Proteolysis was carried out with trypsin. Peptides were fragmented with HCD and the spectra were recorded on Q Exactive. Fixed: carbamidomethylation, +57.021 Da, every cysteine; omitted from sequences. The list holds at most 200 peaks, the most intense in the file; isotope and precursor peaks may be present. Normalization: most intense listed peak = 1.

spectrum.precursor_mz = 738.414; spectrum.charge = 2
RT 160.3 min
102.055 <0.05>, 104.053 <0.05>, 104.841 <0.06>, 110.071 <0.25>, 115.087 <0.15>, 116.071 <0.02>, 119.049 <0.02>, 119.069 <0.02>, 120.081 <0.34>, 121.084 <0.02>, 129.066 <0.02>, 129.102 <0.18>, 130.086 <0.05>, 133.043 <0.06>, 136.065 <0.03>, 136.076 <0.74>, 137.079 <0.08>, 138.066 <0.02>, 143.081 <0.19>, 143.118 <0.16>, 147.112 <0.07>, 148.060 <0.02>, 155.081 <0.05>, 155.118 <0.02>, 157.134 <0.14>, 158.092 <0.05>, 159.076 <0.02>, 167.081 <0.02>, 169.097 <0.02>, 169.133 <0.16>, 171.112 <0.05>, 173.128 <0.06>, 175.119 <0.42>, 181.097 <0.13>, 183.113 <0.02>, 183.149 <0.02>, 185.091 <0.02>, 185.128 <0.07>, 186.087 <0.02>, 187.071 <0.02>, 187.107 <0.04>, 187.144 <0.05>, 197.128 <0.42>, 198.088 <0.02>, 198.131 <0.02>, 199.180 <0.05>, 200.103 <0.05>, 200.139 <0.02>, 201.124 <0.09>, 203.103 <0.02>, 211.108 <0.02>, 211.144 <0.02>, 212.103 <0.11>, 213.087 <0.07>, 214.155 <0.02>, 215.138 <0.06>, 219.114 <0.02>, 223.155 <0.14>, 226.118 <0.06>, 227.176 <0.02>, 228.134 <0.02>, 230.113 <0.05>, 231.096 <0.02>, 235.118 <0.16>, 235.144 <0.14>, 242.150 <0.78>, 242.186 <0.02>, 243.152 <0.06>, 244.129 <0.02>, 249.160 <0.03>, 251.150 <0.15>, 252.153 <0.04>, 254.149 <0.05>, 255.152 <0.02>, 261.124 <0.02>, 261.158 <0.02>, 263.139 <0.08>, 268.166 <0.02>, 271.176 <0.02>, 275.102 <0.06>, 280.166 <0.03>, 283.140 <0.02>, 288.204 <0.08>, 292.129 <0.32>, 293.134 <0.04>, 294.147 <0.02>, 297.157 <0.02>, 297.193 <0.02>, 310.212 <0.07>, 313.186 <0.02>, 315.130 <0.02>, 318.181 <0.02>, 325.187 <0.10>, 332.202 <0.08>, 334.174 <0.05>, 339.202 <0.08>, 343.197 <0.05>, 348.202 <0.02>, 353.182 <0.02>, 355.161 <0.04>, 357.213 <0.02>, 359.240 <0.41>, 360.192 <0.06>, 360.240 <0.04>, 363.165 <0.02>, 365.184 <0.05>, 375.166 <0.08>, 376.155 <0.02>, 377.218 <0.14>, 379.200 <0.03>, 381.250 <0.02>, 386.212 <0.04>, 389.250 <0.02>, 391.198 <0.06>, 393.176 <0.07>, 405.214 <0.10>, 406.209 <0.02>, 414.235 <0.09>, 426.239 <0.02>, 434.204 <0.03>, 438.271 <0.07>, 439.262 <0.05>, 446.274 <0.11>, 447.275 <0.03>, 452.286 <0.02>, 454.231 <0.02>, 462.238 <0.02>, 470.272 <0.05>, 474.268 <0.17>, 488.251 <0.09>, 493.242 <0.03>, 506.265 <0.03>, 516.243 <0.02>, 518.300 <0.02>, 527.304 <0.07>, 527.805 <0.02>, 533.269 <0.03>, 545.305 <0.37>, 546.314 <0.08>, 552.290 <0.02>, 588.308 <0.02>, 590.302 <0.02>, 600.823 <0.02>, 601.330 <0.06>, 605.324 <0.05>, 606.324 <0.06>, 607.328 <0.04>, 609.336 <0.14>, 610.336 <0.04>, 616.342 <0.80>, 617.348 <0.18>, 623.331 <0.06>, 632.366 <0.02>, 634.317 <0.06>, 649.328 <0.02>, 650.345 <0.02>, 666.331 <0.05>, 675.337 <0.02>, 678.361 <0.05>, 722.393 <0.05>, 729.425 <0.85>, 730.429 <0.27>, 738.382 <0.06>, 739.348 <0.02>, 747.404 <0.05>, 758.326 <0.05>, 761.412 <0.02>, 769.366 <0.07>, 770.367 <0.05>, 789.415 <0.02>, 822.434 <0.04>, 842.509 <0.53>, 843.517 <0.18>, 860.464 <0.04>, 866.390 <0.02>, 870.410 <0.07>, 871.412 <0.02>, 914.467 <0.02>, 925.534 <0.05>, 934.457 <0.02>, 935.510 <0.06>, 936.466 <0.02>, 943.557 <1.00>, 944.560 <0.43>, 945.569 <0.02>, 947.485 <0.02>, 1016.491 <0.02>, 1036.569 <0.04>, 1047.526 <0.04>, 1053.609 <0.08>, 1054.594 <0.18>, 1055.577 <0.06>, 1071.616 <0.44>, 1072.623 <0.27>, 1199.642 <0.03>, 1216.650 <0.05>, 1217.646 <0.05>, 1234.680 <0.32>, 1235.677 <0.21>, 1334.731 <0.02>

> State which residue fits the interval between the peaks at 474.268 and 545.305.
Difference 71.037, in line with alanine (A) (residue mass 71.037).

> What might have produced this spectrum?
AAVYQTLLAADALR [confident]

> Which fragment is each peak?
y1 175.119, y2 288.204, y3 359.240, y4 474.268, y5 545.305, y6 616.342, y7 729.425, y8 842.509, y9 943.557, y10 1071.616, y11 1234.680, b2 143.081, b3 242.150, b4 405.214, b5 533.269, b6 634.317, b7 747.404, y1-NH3 158.092, y2-NH3 271.176, y10-H2O 1053.609, y10-NH3 1054.594, y10-H2O++ 527.304, y11-NH3 1217.646, y11-NH3++ 609.336, b5-NH3 516.243, a2 115.087, a3 214.155, a4 377.218, a6 606.324, int. AV-CO 143.118, int. LA-CO 157.134, int. AD-CO 159.076, int. AV 171.112, int. LA 185.128, int. AD 187.071, int. TL-CO 187.144, int. TL-H2O 197.128, int. LL-CO 199.180, int. QT-H2O 212.103, int. TL 215.138, int. LL 227.176, int. QT 230.113, int. VY-CO 235.144, int. VY 263.139, int. YQ 292.129, int. QTL-H2O 325.187, int. AVY 334.174, int. QTL 343.197, int. YQT-H2O 375.166, int. VYQ 391.198, int. YQT 393.176, int. AVYQ 462.238, int. YQTL 506.265, immonium Y 136.076, immonium Y isotope 137.079, int. TL-H2O isotope 198.131, b3 isotope 243.152, int. YQ isotope 293.134, y3 isotope 360.240, y10-H2O++ isotope 527.805, a6 isotope 607.328, y6 isotope 617.348, y7 isotope 730.429, y8 isotope 843.517, y9 isotope 944.560, y9 2nd isotope 945.569, y10 isotope 1072.623, y11 isotope 1235.677

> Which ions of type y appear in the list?
y1, y2, y3, y4, y5, y6, y7, y8, y9, y10 and y11.

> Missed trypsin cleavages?
Missed sites: 0.

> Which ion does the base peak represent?
The peak at m/z 943.557 comes from y9, that is, the last 9 residues (TLLAADALR), charge 1+.